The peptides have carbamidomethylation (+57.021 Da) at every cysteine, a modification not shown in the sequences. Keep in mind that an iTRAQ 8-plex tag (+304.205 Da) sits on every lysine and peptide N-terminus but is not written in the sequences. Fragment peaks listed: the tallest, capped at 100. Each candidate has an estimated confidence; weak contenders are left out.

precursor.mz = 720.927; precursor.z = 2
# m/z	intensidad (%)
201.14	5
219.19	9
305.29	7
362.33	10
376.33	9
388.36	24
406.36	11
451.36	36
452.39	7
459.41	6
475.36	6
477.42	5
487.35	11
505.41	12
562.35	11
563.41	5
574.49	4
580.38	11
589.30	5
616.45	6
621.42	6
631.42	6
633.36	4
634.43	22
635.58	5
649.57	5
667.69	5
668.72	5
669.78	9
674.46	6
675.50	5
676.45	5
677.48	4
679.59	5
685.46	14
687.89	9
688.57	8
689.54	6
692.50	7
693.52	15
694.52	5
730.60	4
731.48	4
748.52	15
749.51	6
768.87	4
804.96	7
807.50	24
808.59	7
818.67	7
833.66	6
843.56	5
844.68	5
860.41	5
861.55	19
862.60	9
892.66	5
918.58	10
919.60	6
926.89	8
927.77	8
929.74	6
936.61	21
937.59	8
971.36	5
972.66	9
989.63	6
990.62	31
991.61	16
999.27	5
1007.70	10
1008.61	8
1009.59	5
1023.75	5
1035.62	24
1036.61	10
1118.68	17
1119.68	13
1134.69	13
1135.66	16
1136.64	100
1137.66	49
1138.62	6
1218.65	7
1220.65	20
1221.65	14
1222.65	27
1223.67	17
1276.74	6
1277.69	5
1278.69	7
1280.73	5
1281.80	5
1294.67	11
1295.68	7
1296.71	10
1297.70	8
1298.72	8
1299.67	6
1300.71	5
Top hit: TVENLEK 99%
Modified residues: only the fixed ones; Theoretical neutral mass: 1439.8445 Da; Backbone bonds with an ion: 6 of 6; Protein match: Cytosolic purine 5'-nucleotidase (Nt5c2, D3ZMY7); Protein positions: 218-224; Residues whose order the peaks leave open: none
Peak labels: 406.36 = b1; 451.36 = y1; 452.39 = y1 iso1; 477.42 = a2; 487.35 = b2-H2O; 505.41 = b2; 562.35 = y2-H2O; 580.38 = y2; 616.45 = b3-H2O; 634.43 = b3; 635.58 = b3 iso1; 676.45 = y3-NH3; 693.52 = y3; 694.52 = y3 iso1; 748.52 = b4; 749.51 = b4 iso1; 807.50 = y4; 808.59 = y4 iso1; 843.56 = b5-H2O; 861.55 = b5; 862.60 = b5 iso1; 918.58 = y5-H2O; 936.61 = y5; 937.59 = y5 iso1; 972.66 = b6-H2O; 990.62 = b6; 991.61 = b6 iso1; 1035.62 = y6; 1036.61 = y6 iso1

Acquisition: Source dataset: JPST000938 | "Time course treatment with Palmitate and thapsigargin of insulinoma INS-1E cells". The sample was obtained from Rattus rattus. Sample conditions: material: INS-1E insulinoma cells; strain: INS-1E. Cleaved with trypsin. The peptide ions were fragmented by CID; the mass spectrometer was LTQ Orbitrap Velos. MS2 resolution: low (0.5 m/z tolerance).